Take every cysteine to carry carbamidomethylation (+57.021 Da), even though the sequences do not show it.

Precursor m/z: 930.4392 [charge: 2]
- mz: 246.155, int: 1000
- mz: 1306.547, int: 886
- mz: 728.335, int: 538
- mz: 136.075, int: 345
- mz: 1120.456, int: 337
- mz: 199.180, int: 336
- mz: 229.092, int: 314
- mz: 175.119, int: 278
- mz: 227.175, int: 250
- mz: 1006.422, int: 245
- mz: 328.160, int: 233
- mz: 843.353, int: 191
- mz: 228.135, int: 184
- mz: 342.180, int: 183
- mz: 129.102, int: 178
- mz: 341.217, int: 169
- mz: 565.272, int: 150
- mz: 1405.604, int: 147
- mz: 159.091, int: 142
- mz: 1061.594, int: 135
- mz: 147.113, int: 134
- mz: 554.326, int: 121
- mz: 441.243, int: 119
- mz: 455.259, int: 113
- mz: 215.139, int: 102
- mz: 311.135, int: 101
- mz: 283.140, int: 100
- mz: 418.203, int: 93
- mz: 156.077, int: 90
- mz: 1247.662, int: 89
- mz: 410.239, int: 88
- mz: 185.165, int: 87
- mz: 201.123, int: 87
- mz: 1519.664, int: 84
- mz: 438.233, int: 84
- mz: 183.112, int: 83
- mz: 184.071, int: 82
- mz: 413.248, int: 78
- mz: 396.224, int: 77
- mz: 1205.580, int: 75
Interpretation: ILNNVWNYDYFGDAR
Conf.: 99%
Modifications: none
Formula: C86H118N22O25
Calculated mass: 1858.8638 Da
Error: -0.0 ppm
Matched intensity: 78%
Cleavages seen: 12 of 14
Explained peaks: 136.08 Imm-Y; 159.09 Imm-W; 175.12 y1; 199.18 a2; 227.18 b2; 228.14 internal LN; 229.09 internal NN; 246.16 y2; 328.16 internal NNV; 341.22 b3; 418.20 y4; 438.23 b4-NH3; 441.24 internal LNNV; 455.26 b4; 554.33 b5; 565.27 y5; 728.34 y6; 843.35 y7; 1006.42 y8; 1120.46 y9; 1306.55 y10; 1405.60 y11; 1519.66 y12

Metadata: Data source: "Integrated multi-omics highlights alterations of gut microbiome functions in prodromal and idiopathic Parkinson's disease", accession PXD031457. Conditions of this sample: organism: human gut metagenome; material: feces. Proteolytic enzyme: trypsin. Spectrometer: Q Exactive HF.